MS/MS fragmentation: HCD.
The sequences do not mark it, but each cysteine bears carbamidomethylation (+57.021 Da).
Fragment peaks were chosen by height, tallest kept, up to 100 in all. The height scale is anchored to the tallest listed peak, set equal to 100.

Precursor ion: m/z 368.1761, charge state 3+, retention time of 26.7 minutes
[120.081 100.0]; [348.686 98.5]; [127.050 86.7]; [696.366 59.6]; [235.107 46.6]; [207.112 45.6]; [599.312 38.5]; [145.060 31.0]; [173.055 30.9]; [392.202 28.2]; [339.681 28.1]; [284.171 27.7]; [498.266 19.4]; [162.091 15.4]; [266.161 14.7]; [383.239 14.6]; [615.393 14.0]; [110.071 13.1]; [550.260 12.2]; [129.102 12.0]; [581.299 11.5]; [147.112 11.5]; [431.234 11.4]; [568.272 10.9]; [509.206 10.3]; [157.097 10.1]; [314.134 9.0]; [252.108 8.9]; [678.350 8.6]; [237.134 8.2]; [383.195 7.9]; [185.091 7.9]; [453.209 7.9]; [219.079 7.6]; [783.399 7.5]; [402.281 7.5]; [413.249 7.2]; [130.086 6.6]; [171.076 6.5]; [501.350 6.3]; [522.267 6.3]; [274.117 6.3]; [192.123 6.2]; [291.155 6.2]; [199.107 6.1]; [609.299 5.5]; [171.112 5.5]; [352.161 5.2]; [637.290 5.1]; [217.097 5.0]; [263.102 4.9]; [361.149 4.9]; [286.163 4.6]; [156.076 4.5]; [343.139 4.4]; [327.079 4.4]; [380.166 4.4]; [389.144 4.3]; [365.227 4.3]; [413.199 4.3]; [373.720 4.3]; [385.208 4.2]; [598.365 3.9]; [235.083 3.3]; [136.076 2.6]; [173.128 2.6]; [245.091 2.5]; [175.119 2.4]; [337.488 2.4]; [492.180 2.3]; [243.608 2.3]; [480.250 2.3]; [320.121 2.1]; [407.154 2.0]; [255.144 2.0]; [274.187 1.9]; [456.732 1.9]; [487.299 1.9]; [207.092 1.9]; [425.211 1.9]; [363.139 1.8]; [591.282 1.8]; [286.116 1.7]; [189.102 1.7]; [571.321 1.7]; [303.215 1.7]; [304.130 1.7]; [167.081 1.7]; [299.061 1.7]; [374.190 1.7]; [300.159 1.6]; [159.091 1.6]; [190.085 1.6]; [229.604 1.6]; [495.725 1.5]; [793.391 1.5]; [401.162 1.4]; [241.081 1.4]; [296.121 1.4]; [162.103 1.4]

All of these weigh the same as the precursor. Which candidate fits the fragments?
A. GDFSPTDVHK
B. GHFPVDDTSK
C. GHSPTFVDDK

Best fit: A
b and y ions matched: 14 for A, 1 for B and 1 for C.

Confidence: confident
Peak labels: 147.112 -> y1 | 284.171 -> y2 | 383.239 -> y3 | 192.123 -> y3^2+ | 498.266 -> y4 | 599.312 -> y5 | 300.159 -> y5^2+ | 696.366 -> y6 | 348.686 -> y6^2+ | 783.399 -> y7 | 392.202 -> y7^2+ | 173.055 -> b2 | 320.121 -> b3 | 407.154 -> b4 | 129.102 -> y1-H2O | 130.086 -> y1-NH3 | 266.161 -> y2-H2O | 365.227 -> y3-H2O | 480.250 -> y4-H2O | 581.299 -> y5-H2O | 291.155 -> y5-H2O^2+ | 678.350 -> y6-H2O | 339.681 -> y6-H2O^2+ | 383.195 -> y7-H2O^2+ | 456.732 -> y8-H2O^2+ | 389.144 -> b4-H2O | 145.060 -> a2 | 157.097 -> int. SP-CO | 167.081 -> int. SP-H2O | 171.112 -> int. PT-CO | 185.091 -> int. SP | 199.107 -> int. PT | 207.112 -> int. FS-CO | 217.097 -> int. FS-H2O | 235.107 -> int. FS | 237.134 -> int. VH | 263.102 -> int. DF | 296.121 -> int. PTD-H2O | 314.134 -> int. PTD | 352.161 -> int. DVH | 401.162 -> int. SPTD | 413.199 -> int. PTDV | 453.209 -> int. TDVH | 550.260 -> int. PTDVH | 110.071 -> imm(H) | 120.081 -> imm(F)